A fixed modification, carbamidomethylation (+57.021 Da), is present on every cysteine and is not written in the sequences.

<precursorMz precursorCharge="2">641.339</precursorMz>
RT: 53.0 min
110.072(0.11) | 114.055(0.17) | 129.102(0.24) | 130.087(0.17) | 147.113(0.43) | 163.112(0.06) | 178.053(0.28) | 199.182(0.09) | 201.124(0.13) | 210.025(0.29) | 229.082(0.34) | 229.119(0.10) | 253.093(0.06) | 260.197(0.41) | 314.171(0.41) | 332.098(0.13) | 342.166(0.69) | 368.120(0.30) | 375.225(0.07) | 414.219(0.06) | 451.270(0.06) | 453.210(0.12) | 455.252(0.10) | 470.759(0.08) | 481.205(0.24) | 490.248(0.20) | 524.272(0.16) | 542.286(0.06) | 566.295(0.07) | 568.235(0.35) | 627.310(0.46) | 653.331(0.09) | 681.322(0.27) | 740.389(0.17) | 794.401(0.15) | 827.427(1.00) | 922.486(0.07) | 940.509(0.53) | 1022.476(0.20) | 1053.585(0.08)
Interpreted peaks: 147.113 y(1); 260.197 y(2); 375.225 y(3); 490.248 y(4); 627.310 y(5); 740.389 y(6); 827.427 y(7); 414.219 y(7) 2+; 940.509 y(8); 470.759 y(8) 2+; 1053.585 y(9); 114.055 b(1); 229.082 b(2); 342.166 b(3); 455.252 b(4); 542.286 b(5); 1022.476 b(9); 129.102 y(1)-H2O; 130.087 y(1)-NH3; 524.272 b(5)-H2O; 314.171 a(3); 201.124 int. LS; 229.119 int. DL; 253.093 int. HD; 368.120 int. HDD; 451.270 int. LSIH; 453.210 int. SIHD; 481.205 int. IHDD; 110.072 imm. H
Sequences that fit:
1. [+42.0106]-ADLLSIHDDIK (confidence 0.99)
Modified residues: acetylation on the N-terminus
Formula: C56H92N14O20
Calculated monoisotopic mass: 1280.6612 Da
Cleavages seen: 10 of 10
Neutral mass: 1280.663 Da

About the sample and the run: Protease for the digest: trypsin. Run on Q Exactive, fragmented with HCD.